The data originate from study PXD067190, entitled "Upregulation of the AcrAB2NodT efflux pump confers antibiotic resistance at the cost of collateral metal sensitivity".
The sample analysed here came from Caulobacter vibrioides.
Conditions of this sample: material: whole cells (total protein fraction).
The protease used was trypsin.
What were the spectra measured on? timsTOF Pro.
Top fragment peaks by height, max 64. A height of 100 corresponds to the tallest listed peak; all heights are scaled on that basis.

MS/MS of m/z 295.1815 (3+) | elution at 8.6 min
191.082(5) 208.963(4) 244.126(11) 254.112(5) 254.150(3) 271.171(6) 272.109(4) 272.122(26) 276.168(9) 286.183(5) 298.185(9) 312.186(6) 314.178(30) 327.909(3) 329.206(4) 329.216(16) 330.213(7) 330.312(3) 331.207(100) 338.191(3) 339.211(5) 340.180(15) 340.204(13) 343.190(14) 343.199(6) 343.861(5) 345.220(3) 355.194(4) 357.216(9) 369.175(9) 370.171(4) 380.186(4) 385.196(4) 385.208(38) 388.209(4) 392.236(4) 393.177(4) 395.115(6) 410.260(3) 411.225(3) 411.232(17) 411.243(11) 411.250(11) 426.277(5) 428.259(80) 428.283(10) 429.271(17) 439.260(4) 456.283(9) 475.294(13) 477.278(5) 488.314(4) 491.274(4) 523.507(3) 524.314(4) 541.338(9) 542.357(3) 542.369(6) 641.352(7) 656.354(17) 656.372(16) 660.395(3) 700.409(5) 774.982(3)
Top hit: VKDLPGVR
Probability: 0.95
Other contenders: none
Modifications: none; Theoretical neutral mass: 882.5287 Da; Precursor mass error: -6.8 ppm; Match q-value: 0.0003; Source protein: Small ribosomal subunit protein uS12 (rpsL, Q9A3K2); Location: 87-94; Residues the ladder does not order: V1-K2, G6-R8
Peak assignments: {"y3 +GVR": 331.21, "y4 +P": 428.26, "y5 +L": 541.34, "y6 +D": 656.37, "b3 +VKD": 343.20, "b4 +L": 456.28, "y3-NH3": 314.18, "y4-NH3": 411.23, "y5-NH3": 524.31, "b4-NH3": 439.26, "a4": 428.28, "internal PGV": 254.15}